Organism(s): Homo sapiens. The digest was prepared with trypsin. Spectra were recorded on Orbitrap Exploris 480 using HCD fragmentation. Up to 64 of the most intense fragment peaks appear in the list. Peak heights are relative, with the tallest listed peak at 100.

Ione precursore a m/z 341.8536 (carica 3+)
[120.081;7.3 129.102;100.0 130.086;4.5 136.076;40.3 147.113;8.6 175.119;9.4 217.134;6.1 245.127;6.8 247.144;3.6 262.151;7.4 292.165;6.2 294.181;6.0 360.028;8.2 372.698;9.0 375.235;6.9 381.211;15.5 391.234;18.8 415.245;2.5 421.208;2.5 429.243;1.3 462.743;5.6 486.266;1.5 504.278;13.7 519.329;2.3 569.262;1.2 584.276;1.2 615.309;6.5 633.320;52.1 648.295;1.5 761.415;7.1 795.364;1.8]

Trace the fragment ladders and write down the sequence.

Precursor neutral mass is 1022.539 Da (m/z 341.8536, charge state 3+).

y series, C-terminal residue first, counted from water plus a proton (19.018):
y1 175.119: +156.101 = R
y2 262.151: +87.032 = S
y3 375.235: +113.084 = L/I
y4 504.278: +129.043 = E
y5 633.320: +129.042 = E
y6 761.415: +128.095 = K
Step from the last y ion to MH+: 262.13 = a gap that may be V + Y (this step gives no order)

These singly charged ions give only part of the sequence: [gap 262.13]KEELSR. L = Leu or Ile.

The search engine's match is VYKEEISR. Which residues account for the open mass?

262.13 = VY (calculated 262.132)
Calculated mass 1022.540 Da; observed 1022.539 Da.

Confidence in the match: high
Ion assignments:
- Y immonium, 136.08
- y1, 175.12
- b2-H2O, 245.13
- y2, 262.15
- internal YK, 292.17
- b6-H2O²⁺, 372.70
- y3, 375.24
- y6²⁺, 381.21
- b3, 391.23
- internal YKE, 421.21
- y7²⁺, 462.74
- y4-H2O, 486.27
- y4, 504.28
- y5-H2O, 615.31
- y5, 633.32
- y6, 761.42